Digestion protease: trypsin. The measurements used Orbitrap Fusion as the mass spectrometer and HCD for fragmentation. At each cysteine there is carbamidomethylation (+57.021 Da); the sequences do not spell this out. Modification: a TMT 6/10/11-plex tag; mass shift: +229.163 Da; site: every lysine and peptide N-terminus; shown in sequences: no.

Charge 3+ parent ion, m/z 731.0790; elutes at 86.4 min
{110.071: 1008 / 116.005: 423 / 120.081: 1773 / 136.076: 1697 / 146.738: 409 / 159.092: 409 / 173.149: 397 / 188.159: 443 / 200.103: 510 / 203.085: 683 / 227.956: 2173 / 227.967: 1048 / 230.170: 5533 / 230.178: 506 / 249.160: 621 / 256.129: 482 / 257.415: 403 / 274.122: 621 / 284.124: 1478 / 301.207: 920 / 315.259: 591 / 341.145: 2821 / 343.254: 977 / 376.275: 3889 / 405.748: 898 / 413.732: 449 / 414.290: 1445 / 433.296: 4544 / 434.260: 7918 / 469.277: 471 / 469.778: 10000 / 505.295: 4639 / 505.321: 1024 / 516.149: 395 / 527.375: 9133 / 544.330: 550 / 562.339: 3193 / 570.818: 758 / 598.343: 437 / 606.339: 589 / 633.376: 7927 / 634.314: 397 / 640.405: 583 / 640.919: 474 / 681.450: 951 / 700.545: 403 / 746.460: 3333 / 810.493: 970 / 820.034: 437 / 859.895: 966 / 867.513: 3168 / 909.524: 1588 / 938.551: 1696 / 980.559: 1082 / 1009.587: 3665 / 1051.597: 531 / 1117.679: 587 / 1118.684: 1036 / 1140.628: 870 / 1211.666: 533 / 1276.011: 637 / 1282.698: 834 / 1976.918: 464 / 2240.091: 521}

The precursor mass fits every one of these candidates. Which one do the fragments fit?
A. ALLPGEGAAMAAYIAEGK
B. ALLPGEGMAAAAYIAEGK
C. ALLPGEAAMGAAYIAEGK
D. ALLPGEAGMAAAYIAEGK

Choose A, ALLPGEGAAMAAYIAEGK. How many b and y ions match? 19 for A, 17 for B, 16 for C and 17 for D.

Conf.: 0.99
Annotated peaks:
- b_3, 527.375
- y_4, 633.376
- whole tag, 230.170
- y_2, 433.296
- y_1, 376.275
- b_9, 1009.587
- y_5, 746.460
- y_3, 562.339
- b_7, 867.513
- internal PGEG, 341.145
- immonium Y, 136.076
- b_8, 938.551
- y_6, 909.524
- internal PGE, 284.124
- b_2, 414.290
- y_7, 980.559
- b_6, 810.493
- b_5, 681.450
- b_1, 301.207
- b_10, 1140.628
- b_12, 1282.698
- internal AM, 203.085
- internal AAM, 274.122
- y_3-H2O, 544.330
- b_11, 1211.666
- y_8, 1051.597
- internal GAA, 200.103